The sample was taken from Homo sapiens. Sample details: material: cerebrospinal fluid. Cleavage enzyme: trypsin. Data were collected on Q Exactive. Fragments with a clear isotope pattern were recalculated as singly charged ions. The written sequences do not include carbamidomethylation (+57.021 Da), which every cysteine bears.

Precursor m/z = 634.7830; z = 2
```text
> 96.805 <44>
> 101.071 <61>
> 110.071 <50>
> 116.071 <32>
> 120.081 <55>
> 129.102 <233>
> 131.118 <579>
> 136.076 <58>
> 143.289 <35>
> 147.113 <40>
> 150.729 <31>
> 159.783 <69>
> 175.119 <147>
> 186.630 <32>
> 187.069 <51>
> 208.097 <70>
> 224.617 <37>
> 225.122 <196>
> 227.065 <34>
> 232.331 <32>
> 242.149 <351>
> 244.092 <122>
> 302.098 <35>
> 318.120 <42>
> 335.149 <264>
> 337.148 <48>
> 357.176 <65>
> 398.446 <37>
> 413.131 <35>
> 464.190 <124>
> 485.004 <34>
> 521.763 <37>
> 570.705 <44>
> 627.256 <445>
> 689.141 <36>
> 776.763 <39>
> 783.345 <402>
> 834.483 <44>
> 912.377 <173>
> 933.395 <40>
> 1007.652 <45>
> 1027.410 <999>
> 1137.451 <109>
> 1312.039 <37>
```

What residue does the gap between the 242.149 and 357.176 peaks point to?
Measured gap 115.027 versus residue mass 115.027: a match to aspartate (D).

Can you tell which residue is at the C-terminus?
Arginine (R).

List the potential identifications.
{"LQDEGVYECR": 0.99}

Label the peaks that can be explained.
1027.410,y8
627.256,y4
783.345,y6
242.149,b2
335.149,y2
225.122,b2-NH3
912.377,y7
175.119,y1
464.190,y3
244.092,int QD
1137.451,y9-H2O
357.176,b3
101.071,Imm-Q
136.076,Imm-Y
187.069,int EG
318.120,y2-NH3
302.098,int DEG

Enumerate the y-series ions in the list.
y1, y2, y3, y4, y6, y7 and y8.

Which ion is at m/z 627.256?
The signal at m/z 627.256 is annotated y4: the last 4 residues (YECR), charge 1+.